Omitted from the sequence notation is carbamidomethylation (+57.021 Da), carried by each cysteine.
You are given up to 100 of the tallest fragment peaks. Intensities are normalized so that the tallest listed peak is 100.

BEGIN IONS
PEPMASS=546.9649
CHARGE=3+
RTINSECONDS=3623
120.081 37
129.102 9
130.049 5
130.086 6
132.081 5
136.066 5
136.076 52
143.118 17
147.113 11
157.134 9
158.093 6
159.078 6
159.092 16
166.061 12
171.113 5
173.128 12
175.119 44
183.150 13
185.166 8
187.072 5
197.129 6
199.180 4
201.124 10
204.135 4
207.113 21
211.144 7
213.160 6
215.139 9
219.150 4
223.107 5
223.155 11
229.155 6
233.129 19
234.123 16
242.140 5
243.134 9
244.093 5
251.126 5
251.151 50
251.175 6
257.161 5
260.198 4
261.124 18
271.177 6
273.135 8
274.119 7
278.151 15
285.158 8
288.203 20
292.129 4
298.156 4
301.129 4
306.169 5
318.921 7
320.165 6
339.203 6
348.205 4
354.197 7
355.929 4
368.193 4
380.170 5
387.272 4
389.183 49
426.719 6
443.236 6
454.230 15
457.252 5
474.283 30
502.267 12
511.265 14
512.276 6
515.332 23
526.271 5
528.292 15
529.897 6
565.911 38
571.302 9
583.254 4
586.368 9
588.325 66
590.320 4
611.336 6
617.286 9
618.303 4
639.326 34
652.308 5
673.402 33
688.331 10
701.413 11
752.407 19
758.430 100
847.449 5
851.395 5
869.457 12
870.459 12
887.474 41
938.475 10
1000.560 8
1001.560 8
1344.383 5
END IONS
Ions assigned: 136.08 immonium Y; 143.12 GL-CO internal; 158.09 y1-NH3; 159.08 EG-CO internal; 159.09 immonium W; 171.11 GL internal; 175.12 y1; 187.07 EG internal; 215.14 LE-CO internal; 223.16 a2; 233.13 PY-CO internal; 243.13 LE internal; 251.15 b2; 261.12 PY internal; 271.18 y2-NH3; 273.14 NW-CO internal; 285.16 GLN internal; 288.20 y2; 292.13 YQ internal; 301.13 NW internal; 320.17 b5++; 348.21 b3; 368.19 b6-NH3++; 389.18 PYQ internal; 457.25 y3-NH3; 474.28 y3; 502.27 PYQL internal; 511.27 b4; 571.30 y4-NH3; 588.33 y4; 639.33 b5; 688.33 PYQLEG internal; 701.41 y5; 752.41 b6; 758.43 y6; 869.46 y7-H2O; 870.46 y7-H2O isotope; 887.47 y7; 938.48 b8; 1000.56 y8; 1001.56 y8 isotope
Ranking:
1) LHPYQLEGLNWLR [0.50]
2) LHPYQLEGINWLR [0.50]

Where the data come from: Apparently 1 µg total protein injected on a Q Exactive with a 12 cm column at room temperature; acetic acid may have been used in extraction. Digestion of the proteins employed trypsin. Fragmentation was carried out by HCD.